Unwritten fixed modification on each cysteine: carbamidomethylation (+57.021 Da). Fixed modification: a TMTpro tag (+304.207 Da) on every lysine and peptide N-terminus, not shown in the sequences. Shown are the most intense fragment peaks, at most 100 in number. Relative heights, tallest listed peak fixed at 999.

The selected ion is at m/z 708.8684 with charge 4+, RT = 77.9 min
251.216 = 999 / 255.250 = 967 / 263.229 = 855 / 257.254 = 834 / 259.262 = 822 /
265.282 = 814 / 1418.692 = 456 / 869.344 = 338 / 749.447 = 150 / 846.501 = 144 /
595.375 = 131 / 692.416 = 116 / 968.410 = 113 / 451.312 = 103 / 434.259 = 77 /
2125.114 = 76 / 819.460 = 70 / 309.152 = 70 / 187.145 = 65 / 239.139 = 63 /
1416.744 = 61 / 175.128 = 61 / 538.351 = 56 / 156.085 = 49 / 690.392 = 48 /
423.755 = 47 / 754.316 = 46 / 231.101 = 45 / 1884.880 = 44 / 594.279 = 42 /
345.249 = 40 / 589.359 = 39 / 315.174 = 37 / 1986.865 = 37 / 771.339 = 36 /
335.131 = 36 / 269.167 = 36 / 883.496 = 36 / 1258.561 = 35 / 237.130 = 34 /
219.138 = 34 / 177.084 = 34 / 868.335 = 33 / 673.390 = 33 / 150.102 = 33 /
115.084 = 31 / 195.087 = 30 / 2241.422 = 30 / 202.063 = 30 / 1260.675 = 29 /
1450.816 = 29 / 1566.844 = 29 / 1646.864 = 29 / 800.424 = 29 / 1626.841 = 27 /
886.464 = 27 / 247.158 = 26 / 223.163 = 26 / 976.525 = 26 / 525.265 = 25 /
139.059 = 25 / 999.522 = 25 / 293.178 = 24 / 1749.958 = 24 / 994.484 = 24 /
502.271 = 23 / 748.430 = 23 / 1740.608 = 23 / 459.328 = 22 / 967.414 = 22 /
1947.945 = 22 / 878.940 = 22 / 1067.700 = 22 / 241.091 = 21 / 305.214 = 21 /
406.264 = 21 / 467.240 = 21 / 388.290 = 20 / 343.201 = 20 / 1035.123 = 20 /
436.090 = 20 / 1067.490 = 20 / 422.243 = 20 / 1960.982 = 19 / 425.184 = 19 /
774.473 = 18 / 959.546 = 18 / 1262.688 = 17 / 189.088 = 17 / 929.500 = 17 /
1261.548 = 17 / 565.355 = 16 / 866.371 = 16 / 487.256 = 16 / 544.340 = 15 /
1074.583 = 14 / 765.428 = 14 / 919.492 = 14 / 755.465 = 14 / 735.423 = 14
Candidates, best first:
- ECCDVVQKEETPGPGSK | 99%
Mods: only the fixed ones
Theoretical neutral mass: 2831.4615 Da
Error: -6.0 ppm
Explained intensity: 17%
Bond coverage: 14 of 16
Protein's organism: Cricetulus griseus
Peak assignments:
451.312: y1 +K
538.351: y2 +S
595.375: y3 +G
692.416: y4 +P
749.447: y5 +G
846.501: y6 +P
423.755: y6^2+
819.460: y10^2+
883.496: y11^2+ +Q
800.424: y16^3+
434.259: b1 +E
594.279: b2 +C
754.316: b3 +C
869.344: b4 +D
968.410: b5 +V
1067.490: b6 +V
878.940: b9^2+ +QKE
406.264: a1
1416.744: prec^2+
305.214: intact tag

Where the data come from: Sample organism: Cricetulus griseus. Experimental condition: run type: fraction series; strain: CHO-K1 GS; material: cells; extract: tryptic peptides, high pH reversed-phase fraction; fraction: fraction 2. Proteins were cut into peptides with trypsin. Instrument of acquisition: timsTOF Pro.